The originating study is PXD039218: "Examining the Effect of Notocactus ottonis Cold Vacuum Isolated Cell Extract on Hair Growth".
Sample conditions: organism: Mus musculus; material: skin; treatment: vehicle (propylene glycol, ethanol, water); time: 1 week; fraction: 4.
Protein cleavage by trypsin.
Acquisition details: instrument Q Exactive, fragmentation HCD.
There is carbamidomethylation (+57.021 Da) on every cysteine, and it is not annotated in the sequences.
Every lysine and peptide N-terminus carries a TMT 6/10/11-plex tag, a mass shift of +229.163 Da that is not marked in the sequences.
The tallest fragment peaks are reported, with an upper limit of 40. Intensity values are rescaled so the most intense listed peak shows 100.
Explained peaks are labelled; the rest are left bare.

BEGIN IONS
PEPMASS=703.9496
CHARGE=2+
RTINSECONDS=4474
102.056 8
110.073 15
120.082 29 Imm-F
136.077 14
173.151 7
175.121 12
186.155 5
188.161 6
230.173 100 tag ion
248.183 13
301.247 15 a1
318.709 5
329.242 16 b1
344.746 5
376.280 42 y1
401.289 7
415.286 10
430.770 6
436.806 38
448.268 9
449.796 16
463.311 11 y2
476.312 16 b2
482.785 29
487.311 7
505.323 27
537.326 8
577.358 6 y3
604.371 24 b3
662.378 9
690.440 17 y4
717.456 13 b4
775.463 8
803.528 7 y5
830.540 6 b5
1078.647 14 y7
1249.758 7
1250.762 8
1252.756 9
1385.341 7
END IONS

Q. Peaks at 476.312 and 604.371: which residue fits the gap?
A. Difference 128.059, in line with glutamine (Q) (residue mass 128.059).

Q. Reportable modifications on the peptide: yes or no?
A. No modification to report.

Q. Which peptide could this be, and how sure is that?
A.
1. VFQILNSK, 0.99

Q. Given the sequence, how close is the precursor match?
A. A theoretical m/z of 703.9422 puts the error at +10.5 ppm.

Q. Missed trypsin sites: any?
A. Count: 0.

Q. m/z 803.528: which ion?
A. The peak at m/z 803.528 belongs to y5, i.e. the last 5 residues (ILNSK), charge 1+.

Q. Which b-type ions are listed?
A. b1, b2, b3, b4 and b5.